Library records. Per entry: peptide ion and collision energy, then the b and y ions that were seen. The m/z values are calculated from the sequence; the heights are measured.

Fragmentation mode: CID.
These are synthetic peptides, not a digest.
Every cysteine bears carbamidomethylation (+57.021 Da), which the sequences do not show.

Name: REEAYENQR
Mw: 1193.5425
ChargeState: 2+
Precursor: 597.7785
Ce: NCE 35
mz_values: [286.151,303.178,325.151,355.167,390.685,415.194,417.220,446.693,486.231,510.723,519.728,546.263,649.294,709.326,778.337,780.363,892.380,909.406,1020.438,1038.449]
intensity_values: [175,297,13,40,81,607,783,13,419,338,391,189,500,13,635,999,391,351,675,230]
label: ["b2","y2","b5^2+","y5^2+","y6^2+","b3","y3","b7^2+","b4","b8^2+","y8^2+","y4","b5","y5","b6","y6","b7","y7","b8","y8"]

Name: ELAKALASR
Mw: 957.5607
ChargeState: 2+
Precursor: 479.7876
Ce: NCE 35
mz_values: [175.119,243.134,262.151,313.697,314.171,323.206,333.188,358.724,415.266,442.266,446.272,513.303,517.309,626.387,645.404,697.424,716.441,784.456]
intensity_values: [30,90,80,20,70,130,210,360,290,40,470,50,999,40,290,20,310,20]
label: ["y1","b2","y2","b6^2+","b3","y6^2+","y3","y7^2+","y8^2+","b4","y4","b5","y5","b6","y6","b7","y7","b8"]

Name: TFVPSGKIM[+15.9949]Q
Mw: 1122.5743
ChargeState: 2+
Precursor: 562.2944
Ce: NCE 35
mz_values: [249.123,348.192,388.702,415.742,438.236,489.260,511.771,532.277,535.291,589.298,592.312,679.344,776.397,830.477,875.466,977.512]
intensity_values: [270,320,250,30,230,260,20,20,30,20,20,20,999,10,70,60]
label: ["b2","b3","y7^2+","b8^2+","y8^2+","b9^2+","y9^2+","b5","y4","b6","y5","y6","y7","b8","y8","b9"]